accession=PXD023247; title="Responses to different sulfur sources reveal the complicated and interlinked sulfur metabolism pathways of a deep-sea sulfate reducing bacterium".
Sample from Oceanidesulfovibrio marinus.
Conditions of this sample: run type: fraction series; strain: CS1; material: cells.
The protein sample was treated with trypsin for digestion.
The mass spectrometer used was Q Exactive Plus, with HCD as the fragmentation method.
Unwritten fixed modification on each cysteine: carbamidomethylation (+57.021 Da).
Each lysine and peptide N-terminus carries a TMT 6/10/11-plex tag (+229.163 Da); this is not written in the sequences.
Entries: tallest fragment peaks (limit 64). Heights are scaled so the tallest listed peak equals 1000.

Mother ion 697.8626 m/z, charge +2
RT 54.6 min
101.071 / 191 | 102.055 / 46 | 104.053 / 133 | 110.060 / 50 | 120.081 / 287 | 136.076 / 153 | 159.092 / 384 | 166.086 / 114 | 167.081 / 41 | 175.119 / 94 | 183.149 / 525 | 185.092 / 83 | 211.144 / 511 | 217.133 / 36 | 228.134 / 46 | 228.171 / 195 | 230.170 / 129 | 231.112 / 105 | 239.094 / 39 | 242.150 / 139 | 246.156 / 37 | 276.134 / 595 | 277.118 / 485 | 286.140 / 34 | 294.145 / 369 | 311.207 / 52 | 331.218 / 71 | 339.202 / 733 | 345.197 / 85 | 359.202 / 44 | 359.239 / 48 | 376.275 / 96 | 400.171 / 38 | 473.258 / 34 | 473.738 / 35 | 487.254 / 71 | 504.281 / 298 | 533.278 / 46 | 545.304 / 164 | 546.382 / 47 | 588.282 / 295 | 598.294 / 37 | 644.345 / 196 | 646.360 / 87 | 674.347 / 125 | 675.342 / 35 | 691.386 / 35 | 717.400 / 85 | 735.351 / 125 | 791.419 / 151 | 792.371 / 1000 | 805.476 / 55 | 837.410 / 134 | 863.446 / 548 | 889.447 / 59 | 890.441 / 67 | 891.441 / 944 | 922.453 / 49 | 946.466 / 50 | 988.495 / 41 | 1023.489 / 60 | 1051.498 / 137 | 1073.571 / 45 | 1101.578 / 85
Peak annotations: 792.37 (b5), 891.44 (b6), 339.20 (internal-PLQ), 276.13 (y2-H2O), 863.45 (a6), 277.12 (y2-NH3), 294.15 (y2), 504.28 (y4), 588.28 (b3), 120.08 (F immonium), 101.07 (Q immonium), 230.17 (whole tag), 735.35 (b4), 166.09 (y1), 1101.58 (b8), 345.20 (b1), 487.25 (y4-NH3), 988.50 (b7), 473.26 (b2)
Peptide matches: {"DQDFGVPLQF": 0.99}
Formula: C62[13C]4H96N13[15N]O19; Precursor mass error: +1.8 ppm; Bonds covered: 9 of 9; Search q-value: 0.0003; From protein: Nucleotide-binding protein DQK91_17750 (DQK91_17750, A0A6P1ZDF2); Location: 149-158; Precursor neutral mass: 1393.711 Da; Peptide ends: one end was not made by the enzyme